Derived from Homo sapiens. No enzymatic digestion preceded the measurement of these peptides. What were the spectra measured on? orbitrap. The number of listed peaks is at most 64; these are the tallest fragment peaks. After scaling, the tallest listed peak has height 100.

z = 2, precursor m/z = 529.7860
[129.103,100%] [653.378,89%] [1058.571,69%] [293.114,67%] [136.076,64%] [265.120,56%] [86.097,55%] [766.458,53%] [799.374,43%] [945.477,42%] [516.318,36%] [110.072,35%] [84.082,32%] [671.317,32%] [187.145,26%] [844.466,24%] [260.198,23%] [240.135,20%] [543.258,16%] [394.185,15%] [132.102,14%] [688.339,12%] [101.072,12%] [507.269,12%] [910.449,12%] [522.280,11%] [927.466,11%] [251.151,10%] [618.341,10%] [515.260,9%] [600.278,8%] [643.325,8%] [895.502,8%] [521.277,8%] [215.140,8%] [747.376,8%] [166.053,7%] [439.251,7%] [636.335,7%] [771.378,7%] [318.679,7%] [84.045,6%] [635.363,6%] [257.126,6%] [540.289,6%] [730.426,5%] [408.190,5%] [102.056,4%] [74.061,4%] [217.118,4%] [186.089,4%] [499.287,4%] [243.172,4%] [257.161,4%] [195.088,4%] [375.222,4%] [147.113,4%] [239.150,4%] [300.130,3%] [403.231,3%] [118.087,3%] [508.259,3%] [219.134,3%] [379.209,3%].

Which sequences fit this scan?
YEIHGAQKI, 99%

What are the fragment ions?
84.045 → imm(E-H2O)
84.082 → imm(K-NH3)
86.097 → imm(L/I)
101.072 → imm(Q)
102.056 → imm(E)
110.072 → imm(H)
132.102 → y1
136.076 → imm(Y)
195.088 → internal HG
243.172 → y2-NH3
251.151 → internal IH
257.126 → internal GAQ
257.161 → internal QK
260.198 → y2
265.120 → a2
293.114 → b2
318.679 → y6-NH3++
375.222 → y7-NH3++
379.209 → internal IHGA
394.185 → internal HGAQ
439.251 → y8-H2O++
499.287 → y5-NH3
515.260 → a4
516.318 → y5
521.277 → prec-NH3++
543.258 → b4
600.278 → b5
643.325 → a6
653.378 → y6
671.317 → b6
766.458 → y7
771.378 → a7
799.374 → b7
895.502 → y8
910.449 → b8-NH3
927.466 → b8
1058.571 → prec